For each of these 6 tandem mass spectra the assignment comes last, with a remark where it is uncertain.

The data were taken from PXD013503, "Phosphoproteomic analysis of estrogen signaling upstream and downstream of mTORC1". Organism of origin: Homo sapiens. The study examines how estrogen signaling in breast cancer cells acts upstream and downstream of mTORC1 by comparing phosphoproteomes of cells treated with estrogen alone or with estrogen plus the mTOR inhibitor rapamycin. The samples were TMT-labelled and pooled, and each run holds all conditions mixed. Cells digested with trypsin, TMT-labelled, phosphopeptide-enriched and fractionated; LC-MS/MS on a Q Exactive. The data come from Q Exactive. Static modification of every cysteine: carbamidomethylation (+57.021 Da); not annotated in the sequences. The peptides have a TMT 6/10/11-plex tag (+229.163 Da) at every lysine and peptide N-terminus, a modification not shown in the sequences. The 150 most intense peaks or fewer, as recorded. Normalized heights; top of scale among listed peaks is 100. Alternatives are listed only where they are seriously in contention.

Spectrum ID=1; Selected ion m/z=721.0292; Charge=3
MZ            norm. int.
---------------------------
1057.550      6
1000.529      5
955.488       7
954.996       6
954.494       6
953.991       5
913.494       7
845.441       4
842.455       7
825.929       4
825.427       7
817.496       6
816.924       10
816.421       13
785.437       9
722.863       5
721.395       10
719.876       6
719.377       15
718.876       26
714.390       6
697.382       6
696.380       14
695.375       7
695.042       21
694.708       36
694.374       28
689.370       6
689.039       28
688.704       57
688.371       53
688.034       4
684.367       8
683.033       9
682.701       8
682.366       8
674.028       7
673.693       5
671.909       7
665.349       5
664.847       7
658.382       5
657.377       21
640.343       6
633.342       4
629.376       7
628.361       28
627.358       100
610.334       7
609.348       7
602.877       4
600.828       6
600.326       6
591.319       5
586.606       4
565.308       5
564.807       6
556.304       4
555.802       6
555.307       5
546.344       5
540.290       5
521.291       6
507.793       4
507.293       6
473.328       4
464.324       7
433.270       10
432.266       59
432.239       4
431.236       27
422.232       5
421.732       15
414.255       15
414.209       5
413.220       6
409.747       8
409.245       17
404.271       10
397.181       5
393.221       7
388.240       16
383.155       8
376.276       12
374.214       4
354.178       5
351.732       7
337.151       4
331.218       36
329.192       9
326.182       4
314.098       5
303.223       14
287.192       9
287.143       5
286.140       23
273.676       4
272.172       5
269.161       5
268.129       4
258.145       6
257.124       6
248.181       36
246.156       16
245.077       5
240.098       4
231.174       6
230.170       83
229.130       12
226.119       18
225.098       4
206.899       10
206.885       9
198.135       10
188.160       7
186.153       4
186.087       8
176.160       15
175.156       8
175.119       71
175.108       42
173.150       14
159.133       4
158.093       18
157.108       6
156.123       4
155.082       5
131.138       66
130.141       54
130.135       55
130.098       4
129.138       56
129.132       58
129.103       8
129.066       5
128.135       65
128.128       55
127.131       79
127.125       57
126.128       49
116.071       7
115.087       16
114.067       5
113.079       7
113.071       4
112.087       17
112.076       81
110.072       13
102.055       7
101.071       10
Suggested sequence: TTPQQGASGPGRS(ph)PVGQAR [0.99]
Bonds covered: 14 of 18
Precursor neutral mass: 2160.066 Da
Annotation: imm. Q at 101.071; imm. R-NH3 at 112.087; reporter at 126.128; reporter at 127.125; reporter at 127.131; reporter at 128.128; reporter at 128.135; internal-GA at 129.066; reporter at 129.132; reporter at 129.138; reporter at 130.135; reporter at 130.141; reporter at 131.138; internal-GP at 155.082; y1-H2O at 157.108; y1-NH3 at 158.093; y1 at 175.119; internal-QG at 186.087; internal-PQ at 226.119; y2-NH3 at 229.130; whole tag at 230.170; whole tag 13C at 231.174; y2 at 246.156; internal-QQ at 257.124; a1 at 303.223; b1 at 331.218; internal-PQQ at 354.178; y3 at 374.214; a2 at 404.271; y4-H2O at 413.220; y4-NH3 at 414.209; b2-H2O at 414.255; y4 at 431.236; y4 13C at 432.239; b2 at 432.266; b2 13C at 433.270; y6-NH3 at 610.334; y6 at 627.358; y6 13C at 628.361; a4 at 629.376; b4 at 657.377; b4 13C at 658.382; b12²⁺ at 684.367; parent-H3PO4³⁺ at 688.371; parent-H3PO4³⁺ 13C at 688.704; parent-H3PO4³⁺ 13C2 at 689.039; parent-H3PO4³⁺ 13C3 at 689.370; y7-H3PO4 at 696.380; y7-H3PO4 13C at 697.382; b13-H3PO4²⁺ at 718.876; b13-H3PO4²⁺ 13C at 719.377; b13-H3PO4²⁺ 13C2 at 719.876; b5 at 785.437; b6-NH3 at 825.427; b6 at 842.455; b16-H3PO4²⁺ at 845.441; b7 at 913.494; b8 at 1000.529; b9 at 1057.550

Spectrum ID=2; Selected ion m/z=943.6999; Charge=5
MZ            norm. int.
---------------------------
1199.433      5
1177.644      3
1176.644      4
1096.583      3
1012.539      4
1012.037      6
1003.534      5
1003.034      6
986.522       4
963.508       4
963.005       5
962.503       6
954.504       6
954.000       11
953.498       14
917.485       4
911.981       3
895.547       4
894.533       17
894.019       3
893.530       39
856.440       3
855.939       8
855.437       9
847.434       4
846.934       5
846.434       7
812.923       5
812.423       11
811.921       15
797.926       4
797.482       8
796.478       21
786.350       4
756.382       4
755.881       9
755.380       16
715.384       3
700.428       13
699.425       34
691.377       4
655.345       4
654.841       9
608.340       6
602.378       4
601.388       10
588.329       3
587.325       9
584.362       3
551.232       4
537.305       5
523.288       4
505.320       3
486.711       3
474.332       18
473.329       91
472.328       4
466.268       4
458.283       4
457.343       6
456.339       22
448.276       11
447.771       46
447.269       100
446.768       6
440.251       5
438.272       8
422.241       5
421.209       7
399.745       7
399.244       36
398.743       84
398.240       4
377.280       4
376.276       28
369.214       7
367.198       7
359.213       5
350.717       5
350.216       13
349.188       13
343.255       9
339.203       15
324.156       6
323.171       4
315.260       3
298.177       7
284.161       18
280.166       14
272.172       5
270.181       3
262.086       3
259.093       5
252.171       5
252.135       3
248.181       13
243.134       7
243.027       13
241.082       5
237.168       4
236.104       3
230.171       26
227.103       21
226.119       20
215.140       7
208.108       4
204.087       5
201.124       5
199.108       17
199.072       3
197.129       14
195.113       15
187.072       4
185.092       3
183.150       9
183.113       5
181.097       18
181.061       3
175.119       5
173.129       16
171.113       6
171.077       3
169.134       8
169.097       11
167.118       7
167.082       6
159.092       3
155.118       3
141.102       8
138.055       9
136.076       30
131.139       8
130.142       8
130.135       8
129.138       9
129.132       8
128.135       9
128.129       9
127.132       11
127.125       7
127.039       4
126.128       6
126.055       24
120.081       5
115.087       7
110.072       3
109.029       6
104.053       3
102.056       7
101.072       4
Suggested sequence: no reliable match
Precursor neutral mass: 4713.463 Da

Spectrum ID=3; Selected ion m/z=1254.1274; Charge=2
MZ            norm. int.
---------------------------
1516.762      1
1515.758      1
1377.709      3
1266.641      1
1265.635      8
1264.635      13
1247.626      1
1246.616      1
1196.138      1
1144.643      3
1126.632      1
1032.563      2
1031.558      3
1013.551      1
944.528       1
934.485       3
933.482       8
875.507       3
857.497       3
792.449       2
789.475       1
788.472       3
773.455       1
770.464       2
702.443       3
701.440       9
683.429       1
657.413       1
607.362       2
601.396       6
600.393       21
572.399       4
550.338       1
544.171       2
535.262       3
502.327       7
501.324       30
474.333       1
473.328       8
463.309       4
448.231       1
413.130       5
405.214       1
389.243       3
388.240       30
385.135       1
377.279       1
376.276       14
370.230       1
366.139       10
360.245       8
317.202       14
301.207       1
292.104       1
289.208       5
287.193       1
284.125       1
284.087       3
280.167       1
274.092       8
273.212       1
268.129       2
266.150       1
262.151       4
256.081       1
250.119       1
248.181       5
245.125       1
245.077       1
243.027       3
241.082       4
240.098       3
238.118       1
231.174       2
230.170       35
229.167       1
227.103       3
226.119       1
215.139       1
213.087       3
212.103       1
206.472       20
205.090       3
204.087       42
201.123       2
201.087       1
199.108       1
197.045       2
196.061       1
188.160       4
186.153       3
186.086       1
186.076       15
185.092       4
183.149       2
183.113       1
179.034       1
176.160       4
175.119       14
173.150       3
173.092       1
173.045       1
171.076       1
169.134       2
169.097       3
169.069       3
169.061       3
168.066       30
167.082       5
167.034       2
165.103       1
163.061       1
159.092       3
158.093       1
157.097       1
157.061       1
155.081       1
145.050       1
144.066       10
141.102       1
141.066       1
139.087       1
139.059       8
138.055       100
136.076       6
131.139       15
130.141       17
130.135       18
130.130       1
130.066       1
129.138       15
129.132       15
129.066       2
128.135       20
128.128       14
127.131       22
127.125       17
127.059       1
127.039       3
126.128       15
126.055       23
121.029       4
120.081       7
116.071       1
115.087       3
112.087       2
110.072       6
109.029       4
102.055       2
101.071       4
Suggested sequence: none found
Precursor neutral mass: 2506.240 Da

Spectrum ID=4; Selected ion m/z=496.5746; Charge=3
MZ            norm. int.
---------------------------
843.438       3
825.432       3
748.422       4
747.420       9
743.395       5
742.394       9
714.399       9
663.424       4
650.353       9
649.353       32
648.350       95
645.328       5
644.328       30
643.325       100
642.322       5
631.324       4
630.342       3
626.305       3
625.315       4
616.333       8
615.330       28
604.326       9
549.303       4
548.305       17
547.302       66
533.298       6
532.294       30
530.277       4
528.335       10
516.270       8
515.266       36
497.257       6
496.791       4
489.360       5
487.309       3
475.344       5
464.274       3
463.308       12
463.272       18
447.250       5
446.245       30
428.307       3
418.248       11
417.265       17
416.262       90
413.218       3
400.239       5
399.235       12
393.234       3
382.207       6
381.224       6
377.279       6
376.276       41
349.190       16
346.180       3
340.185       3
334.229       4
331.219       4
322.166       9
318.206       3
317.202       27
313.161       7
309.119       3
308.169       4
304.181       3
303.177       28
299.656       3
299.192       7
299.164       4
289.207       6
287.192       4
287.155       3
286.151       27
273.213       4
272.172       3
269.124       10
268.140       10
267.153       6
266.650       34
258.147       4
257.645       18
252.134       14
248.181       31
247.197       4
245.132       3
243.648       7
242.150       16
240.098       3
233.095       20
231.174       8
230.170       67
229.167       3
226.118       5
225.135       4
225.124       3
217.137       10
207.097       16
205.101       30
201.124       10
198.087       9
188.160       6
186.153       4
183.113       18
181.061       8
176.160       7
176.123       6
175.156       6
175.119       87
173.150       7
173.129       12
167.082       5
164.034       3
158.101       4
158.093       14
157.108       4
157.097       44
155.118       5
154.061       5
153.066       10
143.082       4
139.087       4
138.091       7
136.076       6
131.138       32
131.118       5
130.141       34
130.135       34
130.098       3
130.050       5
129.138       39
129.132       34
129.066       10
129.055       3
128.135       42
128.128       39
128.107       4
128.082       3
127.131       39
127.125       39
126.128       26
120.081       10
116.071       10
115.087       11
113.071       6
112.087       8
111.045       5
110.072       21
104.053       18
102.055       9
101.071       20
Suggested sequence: SES(ph)QVTMLQR [0.99]
Bonds covered: 8 of 9
Precursor neutral mass: 1486.702 Da
Annotation: imm. Q at 101.071; imm. E at 102.055; imm. M at 104.053; imm. R-NH3 at 112.087; reporter at 126.128; reporter at 127.125; reporter at 127.131; reporter at 128.128; reporter at 128.135; reporter at 129.132; reporter at 129.138; reporter at 130.135; reporter at 130.141; reporter at 131.138; y1-H2O at 157.108; y1-NH3 at 158.093; internal-VT-CO at 173.129; y1 at 175.119; y1 13C at 176.123; internal-VT-H2O at 183.113; internal-VT at 201.124; internal-TM-CO at 205.101; internal-ML-CO at 217.137; whole tag at 230.170; whole tag 13C at 231.174; internal-TM at 233.095; internal-LQ at 242.150; internal-ML at 245.132; y2-NH3 at 286.151; y2-NH3 13C at 287.155; a1 at 289.207; y2 at 303.177; y2 13C at 304.181; b1 at 317.202; b1 13C at 318.206; internal-TML at 346.180; y3-NH3 at 399.235; y3-NH3 13C at 400.239; y3 at 416.262; y3 13C at 417.265; a2 at 418.248; b2 at 446.245; b2 13C at 447.250; b3-H3PO4 at 515.266; b3-H3PO4 13C at 516.270; y4-NH3 at 530.277; y4 at 547.302; y4 13C at 548.305; y4 13C2 at 549.303; y5-H2O at 630.342; y5-NH3 at 631.324; b4-H3PO4 at 643.325; b4-H3PO4 13C at 644.328; b4-H3PO4 13C2 at 645.328; y5 at 648.350; y5 13C at 649.353; y5 13C2 at 650.353; b5-H3PO4 at 742.394; b5-H3PO4 13C at 743.395; y6 at 747.420; y6 13C at 748.422; b6-H3PO4 at 843.438

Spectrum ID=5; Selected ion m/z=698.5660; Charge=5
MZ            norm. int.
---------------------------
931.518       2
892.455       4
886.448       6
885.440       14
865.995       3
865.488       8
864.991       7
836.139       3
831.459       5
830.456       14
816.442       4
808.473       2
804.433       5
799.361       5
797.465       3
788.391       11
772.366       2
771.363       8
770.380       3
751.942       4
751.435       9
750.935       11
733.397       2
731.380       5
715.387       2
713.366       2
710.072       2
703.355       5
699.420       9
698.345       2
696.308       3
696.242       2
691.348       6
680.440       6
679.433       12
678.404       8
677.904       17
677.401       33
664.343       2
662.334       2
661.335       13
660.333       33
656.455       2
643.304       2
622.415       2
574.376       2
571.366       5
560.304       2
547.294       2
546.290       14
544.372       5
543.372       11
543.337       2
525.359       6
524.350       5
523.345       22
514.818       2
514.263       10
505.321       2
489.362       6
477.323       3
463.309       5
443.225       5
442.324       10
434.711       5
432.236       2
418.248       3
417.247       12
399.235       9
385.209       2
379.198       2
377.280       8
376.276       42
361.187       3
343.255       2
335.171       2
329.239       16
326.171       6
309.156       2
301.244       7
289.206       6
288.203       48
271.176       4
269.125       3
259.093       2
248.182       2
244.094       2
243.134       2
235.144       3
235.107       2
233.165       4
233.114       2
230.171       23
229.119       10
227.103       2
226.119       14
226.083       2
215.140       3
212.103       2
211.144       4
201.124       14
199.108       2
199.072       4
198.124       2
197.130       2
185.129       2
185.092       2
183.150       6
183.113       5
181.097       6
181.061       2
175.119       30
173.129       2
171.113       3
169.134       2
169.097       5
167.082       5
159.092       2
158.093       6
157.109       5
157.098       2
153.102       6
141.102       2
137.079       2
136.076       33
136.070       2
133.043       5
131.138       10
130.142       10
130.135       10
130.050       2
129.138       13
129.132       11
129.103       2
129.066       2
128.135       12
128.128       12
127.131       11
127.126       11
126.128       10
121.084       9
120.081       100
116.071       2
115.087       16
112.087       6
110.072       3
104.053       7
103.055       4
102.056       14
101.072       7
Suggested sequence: no confident match
Precursor neutral mass: 3487.794 Da

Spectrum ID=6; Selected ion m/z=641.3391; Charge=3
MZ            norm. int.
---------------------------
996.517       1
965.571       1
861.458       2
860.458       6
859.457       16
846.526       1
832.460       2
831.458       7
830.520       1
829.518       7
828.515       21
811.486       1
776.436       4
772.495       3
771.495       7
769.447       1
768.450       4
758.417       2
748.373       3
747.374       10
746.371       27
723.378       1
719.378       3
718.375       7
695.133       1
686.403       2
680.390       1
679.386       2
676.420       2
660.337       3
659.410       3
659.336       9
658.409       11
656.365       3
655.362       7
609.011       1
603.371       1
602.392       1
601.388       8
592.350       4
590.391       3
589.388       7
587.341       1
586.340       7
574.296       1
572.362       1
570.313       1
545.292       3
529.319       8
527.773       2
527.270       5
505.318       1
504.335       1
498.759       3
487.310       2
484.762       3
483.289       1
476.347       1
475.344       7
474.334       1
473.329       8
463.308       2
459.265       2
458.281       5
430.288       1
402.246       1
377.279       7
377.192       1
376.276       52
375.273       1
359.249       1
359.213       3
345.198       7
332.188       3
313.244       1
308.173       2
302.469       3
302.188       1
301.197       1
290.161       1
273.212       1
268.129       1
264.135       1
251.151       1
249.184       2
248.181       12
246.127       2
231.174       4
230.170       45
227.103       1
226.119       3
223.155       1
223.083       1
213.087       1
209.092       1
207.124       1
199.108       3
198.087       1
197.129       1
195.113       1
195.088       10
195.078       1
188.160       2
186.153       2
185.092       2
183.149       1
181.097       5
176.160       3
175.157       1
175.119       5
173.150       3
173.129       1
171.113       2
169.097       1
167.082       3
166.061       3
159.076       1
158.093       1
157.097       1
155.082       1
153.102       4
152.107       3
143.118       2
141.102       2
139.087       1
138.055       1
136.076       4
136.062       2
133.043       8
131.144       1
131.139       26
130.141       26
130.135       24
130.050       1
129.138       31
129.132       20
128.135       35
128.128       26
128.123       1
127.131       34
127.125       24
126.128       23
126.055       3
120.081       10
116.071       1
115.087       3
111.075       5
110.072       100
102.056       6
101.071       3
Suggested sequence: none found
Precursor neutral mass: 1920.995 Da